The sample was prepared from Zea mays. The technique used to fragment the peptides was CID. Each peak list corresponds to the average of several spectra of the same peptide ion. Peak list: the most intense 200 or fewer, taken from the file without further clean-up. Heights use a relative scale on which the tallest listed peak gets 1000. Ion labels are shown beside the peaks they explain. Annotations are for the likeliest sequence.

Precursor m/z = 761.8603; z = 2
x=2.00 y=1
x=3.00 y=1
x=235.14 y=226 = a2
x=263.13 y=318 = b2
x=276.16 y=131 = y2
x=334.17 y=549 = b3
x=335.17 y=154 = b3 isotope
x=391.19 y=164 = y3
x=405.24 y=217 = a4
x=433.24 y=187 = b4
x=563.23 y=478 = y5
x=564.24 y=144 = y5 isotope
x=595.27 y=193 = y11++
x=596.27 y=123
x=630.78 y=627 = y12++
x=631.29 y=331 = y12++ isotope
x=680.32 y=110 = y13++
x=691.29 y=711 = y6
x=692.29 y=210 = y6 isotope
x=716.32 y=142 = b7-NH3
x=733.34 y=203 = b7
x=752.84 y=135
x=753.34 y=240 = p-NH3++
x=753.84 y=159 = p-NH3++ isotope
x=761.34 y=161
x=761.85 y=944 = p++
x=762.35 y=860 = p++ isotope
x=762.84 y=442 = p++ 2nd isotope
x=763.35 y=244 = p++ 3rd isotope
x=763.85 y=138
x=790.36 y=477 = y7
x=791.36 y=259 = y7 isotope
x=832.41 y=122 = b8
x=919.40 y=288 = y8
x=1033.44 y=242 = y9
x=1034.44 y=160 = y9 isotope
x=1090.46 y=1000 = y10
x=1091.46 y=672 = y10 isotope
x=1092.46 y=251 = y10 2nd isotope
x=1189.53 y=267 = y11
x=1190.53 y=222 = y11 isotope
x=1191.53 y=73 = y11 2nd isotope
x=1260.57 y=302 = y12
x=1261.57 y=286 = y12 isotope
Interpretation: YVAVGNEVQGDDTR
Probability: 0.99
Next best: nothing close
Mods: none; Theoretical neutral mass: 1521.7059 Da; Backbone bonds with an ion: 11 of 13